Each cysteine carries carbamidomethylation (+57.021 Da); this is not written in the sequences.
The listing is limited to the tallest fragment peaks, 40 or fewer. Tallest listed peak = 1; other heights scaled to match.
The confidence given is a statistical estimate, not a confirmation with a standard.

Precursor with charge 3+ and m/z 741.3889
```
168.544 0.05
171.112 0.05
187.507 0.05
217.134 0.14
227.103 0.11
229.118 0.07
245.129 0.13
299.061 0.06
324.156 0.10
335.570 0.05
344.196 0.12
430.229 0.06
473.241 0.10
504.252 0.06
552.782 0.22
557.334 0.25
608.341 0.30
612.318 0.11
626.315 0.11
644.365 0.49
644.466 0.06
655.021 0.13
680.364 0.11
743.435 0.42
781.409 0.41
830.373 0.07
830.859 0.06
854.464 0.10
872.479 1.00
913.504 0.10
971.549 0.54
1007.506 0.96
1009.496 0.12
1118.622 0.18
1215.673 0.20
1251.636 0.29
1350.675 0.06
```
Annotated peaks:
y5	557.334
y6	644.365
y7	743.435
y8	872.479
y9	971.549
y10	1118.622
y11	1215.673
y11^2	608.341
b2	171.112
b7	680.364
b8	781.409
b10	1007.506
b10^2	504.252
b11^2	552.782
b12	1251.636
b12^2	626.315
y8-H2O	854.464
internal-PF-CO	217.134
internal-PE	227.103
internal-VE	229.118
internal-PF	245.129
internal-PEP	324.156
internal-EPFV	473.241
Interpretation: VAGIAHMTPEPFVEVSPELAK
How sure: 99%
Precursor mass error: -0.2 ppm | Cleavages seen: 10 of 20 | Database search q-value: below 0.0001 | Protein match: Putative formate dehydrogenase (FEAC_13830, A0A0D8FUU6) | Residues: 842-862 | Organism: Ferrimicrobium acidiphilum | Measured neutral mass: 2221.145 Da | Order taken from the database: V1-A2, G3-M7, P9-E10, P17-K21

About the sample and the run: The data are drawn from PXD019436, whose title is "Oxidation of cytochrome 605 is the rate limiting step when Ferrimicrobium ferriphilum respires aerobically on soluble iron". Biological source: Ferrimicrobium acidiphilum DSM 19497. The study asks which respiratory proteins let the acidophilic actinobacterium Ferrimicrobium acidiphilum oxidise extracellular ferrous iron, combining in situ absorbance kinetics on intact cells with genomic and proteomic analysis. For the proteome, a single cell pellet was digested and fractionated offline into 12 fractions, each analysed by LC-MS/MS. Experimental condition: strain: DSM 19497; material: cells. Digest: trypsin. For these measurements the instrument was Orbitrap Fusion and fragmentation was done by HCD.